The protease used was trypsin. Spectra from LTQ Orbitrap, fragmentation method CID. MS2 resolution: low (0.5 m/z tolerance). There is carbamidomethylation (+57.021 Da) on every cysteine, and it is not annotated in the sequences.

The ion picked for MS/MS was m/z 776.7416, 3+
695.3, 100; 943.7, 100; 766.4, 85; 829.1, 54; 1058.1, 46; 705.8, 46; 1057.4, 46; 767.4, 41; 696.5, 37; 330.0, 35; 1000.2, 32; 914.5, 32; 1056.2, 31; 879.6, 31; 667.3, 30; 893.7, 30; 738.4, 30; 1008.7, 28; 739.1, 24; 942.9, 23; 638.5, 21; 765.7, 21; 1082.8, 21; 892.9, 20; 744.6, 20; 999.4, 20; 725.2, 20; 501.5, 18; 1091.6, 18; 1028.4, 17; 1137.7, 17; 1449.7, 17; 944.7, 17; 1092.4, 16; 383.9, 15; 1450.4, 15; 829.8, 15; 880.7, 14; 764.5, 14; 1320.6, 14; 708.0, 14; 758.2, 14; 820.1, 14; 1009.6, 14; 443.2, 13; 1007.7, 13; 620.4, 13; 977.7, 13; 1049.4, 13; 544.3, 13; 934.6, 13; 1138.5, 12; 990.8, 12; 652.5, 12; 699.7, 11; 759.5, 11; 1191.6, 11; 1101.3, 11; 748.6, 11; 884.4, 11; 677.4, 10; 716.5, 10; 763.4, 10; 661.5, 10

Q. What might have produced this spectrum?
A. DVDITKIENYEEIAGHGILAK
Conf.: firm, 99%

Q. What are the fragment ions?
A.
mz,ion
501.5,y5
638.5,y6
695.3,y7
766.4,y8
383.9,y8++
879.6,y9
1008.7,y10
1137.7,y11
708.0,y13++
829.1,y15++
892.9,y16++
943.7,y17++
1000.2,y18++
667.3,y18+++
1057.4,y19++
705.8,y19+++
330.0,b3
443.2,b4
544.3,b5
1028.4,b9
1191.6,b10
1320.6,b11
1449.7,b12
942.9,b17++
999.4,b18++
1056.2,b19++
1091.6,b20++
620.4,y6-H2O
677.4,y7-H2O
716.5,b12-H2O++
1082.8,b20-H2O++
914.5,b8 or b16++
767.4,y8 iso1
880.7,y9 iso1
1009.6,y10 iso1

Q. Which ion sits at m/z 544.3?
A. The peak at m/z 544.3 belongs to b5, i.e. the first 5 residues (DVDIT), charge 1+.

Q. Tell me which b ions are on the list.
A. b3, b4, b5, b9, b10, b11, b12, b17, b18, b19 and b20.

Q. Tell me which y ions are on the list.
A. y5, y6, y7, y8, y9, y10, y11, y13, y15, y16, y17, y18 and y19.

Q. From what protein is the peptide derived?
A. Cd(2+)-exporting ATPase (cadA, A0ABY6HDZ5, Acetobacterium wieringae), residues 616 to 636.